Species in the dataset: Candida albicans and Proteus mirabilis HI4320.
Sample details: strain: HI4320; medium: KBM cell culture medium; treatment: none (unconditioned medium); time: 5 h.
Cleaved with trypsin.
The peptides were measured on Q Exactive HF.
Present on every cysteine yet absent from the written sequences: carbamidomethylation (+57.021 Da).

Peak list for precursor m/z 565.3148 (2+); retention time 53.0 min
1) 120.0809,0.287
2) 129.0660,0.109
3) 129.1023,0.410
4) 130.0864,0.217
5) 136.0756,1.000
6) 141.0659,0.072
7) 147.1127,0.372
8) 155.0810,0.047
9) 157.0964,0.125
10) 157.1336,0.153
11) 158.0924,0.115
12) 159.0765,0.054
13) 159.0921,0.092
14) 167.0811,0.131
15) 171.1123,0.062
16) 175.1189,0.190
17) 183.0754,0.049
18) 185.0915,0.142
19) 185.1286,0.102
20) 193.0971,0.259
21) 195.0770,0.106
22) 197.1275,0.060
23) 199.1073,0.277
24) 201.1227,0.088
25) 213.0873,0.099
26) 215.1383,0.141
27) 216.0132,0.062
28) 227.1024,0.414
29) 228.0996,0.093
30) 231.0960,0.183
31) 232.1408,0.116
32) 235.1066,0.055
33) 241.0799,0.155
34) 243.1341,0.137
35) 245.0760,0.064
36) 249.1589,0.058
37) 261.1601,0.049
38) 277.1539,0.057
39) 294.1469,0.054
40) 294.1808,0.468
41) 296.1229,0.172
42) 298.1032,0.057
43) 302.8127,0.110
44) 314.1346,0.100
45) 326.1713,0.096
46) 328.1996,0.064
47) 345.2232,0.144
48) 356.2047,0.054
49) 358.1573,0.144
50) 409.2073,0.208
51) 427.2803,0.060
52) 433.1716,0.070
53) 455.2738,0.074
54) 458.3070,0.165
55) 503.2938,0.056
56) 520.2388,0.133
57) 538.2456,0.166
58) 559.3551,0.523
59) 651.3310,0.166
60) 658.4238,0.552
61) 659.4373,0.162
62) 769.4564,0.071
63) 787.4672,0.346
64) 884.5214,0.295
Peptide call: ASSPEVTILGR - very strong
Modifications: none | Calculated monoisotopic mass: 1128.6139 Da | Intensity explained: 30% | Bond coverage: 9 of 10 | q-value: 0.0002 | Source protein: Ribonuclease P protein component (rnpA, B4F0U3) | Residues: 28-38 | Precursor neutral mass: 1128.615 Da | Order not fixed by the main ion series: A1-S2
Fragment ions: y1+ = 175.1189; y2+ = 232.1408; y3+ = 345.2232; y4+ = 458.3070; y5+ = 559.3551; y6+ = 658.4238; y7+ = 787.4672; y8+ = 884.5214; b2+ = 159.0765; y1-NH3+ = 158.0924; y3-NH3+ = 328.1996; y7-H2O+ = 769.4564; b2-H2O+ = 141.0659; b3-H2O+ = 228.0996; internal SPE-H2O = 296.1229; internal SPE = 314.1346; internal PEV = 326.1713